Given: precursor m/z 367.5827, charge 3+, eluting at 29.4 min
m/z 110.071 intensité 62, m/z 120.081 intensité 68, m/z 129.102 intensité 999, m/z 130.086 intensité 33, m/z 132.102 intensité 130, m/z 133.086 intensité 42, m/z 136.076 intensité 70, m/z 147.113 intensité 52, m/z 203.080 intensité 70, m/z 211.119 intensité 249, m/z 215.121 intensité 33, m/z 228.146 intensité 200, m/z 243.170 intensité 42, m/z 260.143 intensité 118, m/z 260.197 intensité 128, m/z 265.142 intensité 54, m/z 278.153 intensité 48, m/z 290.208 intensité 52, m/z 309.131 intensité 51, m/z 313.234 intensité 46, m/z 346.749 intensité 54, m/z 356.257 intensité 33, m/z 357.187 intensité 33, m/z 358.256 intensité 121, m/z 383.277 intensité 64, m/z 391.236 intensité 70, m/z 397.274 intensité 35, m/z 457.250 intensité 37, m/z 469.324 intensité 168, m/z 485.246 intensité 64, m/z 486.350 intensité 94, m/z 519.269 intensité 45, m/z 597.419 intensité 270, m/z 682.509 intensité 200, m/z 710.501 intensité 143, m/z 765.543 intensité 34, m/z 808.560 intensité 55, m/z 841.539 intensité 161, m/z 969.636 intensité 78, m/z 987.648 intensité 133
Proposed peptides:
1. ARIKKIMKL (0.99)
Monoisotopic mass: 1099.7264 Da | Precursor mass error: -0.1 ppm | Matched intensity: 48% | Cleavages seen: 6 of 8 | Species: Homo sapiens | Precursor neutral mass: 1099.726 Da | Order not fixed by the main ion series: A1-R2, I3-K4
Peak annotations: 132.102: y1+; 260.197: y2+; 391.236: y3+; 228.146: b2+; 469.324: b4+; 597.419: b5+; 710.501: b6+; 841.539: b7+; 969.636: b8+; 243.170: y2-NH3+; 211.119: b2-NH3+; 290.208: b5-H2O++; 346.749: b6-H2O++; 313.234: a3+; 682.509: a6+; 260.143: int. MK

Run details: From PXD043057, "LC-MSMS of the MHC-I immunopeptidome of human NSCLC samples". Source organism: Homo sapiens. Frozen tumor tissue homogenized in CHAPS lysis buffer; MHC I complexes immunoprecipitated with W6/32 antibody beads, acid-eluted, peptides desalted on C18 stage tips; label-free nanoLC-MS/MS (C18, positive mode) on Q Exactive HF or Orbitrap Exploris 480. These peptides were analyzed without prior protease digestion.